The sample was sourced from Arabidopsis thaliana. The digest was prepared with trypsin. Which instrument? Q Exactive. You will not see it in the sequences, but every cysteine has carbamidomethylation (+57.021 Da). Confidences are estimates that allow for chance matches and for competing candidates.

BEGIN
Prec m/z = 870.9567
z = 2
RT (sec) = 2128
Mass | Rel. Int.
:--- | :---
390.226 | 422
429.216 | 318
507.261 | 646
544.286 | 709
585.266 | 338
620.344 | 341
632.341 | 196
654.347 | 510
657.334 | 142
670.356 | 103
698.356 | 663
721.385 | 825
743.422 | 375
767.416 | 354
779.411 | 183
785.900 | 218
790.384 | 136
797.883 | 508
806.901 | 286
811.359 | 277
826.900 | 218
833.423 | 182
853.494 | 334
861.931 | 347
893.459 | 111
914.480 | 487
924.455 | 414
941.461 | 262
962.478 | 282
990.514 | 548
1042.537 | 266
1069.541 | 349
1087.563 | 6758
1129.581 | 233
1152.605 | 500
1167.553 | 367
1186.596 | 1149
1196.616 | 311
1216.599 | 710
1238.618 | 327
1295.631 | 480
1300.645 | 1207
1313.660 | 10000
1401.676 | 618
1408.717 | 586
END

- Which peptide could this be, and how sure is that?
  GIEKPEPPNFEIGWK
Probability correct: 0.99

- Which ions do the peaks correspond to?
  544.29: y9++
585.27: internal PPNFE
632.34: y5
654.35: b6
657.33: y11++
698.36: internal PPNFEI
721.39: y12++
779.41: y6
785.90: y13++
833.42: y14-H2O++
893.46: y7
962.48: b9
990.51: y8
1069.54: y9-H2O
1087.56: y9
1216.60: y10
1238.62: b11
1295.63: y11-H2O
1313.66: y11
1408.72: b13

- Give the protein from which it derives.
  Protein CHLORORESPIRATORY REDUCTION 41, chloroplastic (CRR41, Q9C685), residues 85 to 99.

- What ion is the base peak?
  Identity of m/z 1313.660: y11 - the last 11 residues (PEPPNFEIGWK), charge 1+.

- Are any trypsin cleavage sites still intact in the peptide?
  Zero missed sites.